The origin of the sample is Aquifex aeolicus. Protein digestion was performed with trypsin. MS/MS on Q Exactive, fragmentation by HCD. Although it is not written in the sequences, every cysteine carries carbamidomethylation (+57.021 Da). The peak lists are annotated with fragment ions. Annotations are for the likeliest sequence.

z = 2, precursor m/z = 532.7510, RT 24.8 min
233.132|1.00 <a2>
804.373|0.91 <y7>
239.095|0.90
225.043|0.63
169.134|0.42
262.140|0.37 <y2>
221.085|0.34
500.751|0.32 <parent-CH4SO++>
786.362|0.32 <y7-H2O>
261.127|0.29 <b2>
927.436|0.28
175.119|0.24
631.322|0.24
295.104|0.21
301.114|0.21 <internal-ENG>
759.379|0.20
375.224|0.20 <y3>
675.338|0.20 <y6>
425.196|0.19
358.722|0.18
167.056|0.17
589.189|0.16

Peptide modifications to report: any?
Yes. Present: oxidation on M1.

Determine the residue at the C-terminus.
Lysine, symbol K.

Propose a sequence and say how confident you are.
M[Oxidation]IENGEIDK
Assignment confidence: firm
Other candidates: none

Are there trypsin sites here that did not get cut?
The peptide contains none.

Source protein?
Small ribosomal subunit protein bS20 (rpsT, O67643), residues 38 to 46.